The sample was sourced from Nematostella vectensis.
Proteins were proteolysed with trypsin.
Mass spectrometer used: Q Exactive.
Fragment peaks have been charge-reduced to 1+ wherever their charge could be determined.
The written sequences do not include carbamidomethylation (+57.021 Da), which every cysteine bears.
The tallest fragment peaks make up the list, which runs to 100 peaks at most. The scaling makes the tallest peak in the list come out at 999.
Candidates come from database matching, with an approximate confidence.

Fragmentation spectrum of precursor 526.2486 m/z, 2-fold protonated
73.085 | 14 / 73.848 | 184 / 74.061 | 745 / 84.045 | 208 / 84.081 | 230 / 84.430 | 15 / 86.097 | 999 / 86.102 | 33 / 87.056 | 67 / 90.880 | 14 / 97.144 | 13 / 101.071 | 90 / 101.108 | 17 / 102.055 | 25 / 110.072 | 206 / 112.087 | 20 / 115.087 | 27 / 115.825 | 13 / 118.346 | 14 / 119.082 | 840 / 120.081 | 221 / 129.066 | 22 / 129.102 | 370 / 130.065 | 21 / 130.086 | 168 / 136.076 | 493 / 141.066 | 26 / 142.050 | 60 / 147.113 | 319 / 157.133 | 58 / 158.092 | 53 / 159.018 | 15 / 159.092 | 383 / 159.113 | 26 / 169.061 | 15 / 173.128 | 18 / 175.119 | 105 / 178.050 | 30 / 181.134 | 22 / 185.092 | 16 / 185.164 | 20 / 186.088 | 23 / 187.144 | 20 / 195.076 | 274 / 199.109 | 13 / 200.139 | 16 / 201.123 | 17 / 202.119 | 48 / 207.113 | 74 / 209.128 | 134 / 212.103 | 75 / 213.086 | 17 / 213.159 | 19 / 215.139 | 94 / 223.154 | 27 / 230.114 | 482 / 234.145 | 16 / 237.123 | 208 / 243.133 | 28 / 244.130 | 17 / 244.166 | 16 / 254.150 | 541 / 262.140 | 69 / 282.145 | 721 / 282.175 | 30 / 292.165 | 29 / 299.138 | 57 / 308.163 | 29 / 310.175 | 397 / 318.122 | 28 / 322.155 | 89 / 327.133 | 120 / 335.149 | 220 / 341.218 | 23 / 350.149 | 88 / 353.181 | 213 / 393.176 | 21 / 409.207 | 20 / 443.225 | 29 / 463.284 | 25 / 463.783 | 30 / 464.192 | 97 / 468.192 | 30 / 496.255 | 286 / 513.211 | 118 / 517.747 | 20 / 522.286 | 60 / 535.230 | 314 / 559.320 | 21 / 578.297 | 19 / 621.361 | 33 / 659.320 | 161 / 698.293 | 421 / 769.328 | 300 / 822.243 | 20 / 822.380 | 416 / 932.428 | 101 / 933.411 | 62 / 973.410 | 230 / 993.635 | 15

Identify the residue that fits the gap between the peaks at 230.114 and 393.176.
The residue mass of tyrosine (Y) is 163.063, which matches the gap of 163.062.

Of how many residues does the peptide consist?
The peptide has 7 residues.

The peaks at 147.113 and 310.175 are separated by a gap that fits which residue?
Gap of 163.062 observed, consistent with residue mass 163.063 for tyrosine (Y).

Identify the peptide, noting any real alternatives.
TQYYWYK (99%)

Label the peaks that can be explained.
y(1) +K (147.113), y(2) +Y (310.175), y(3) +W (496.255), y(4) +Y (659.320), y(5) +Y (822.380), b(2) +TQ (230.114), b(3) +Y (393.176), y(1)-H2O (129.102), y(1)-NH3 (130.086), y(2)-H2O (292.165), y(6)-NH3 (933.411), b(2)-H2O (212.103), b(2)-NH3 (213.086), a(1) (74.061), a(2) (202.119), internal YYW (513.211), Imm-Q-NH3 (84.045), Imm-K-NH3 (84.081), Imm-Q (101.071), Imm-K (101.108), Imm-Y (136.076), Imm-W (159.092)

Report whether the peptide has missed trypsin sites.
The peptide contains none.

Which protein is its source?
Transporter (NEMVEDRAFT_v1g60521, A7RPK7), residues 148 to 154 (shared; other genes: 2).

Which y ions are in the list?
y1, y2, y3, y4 and y5.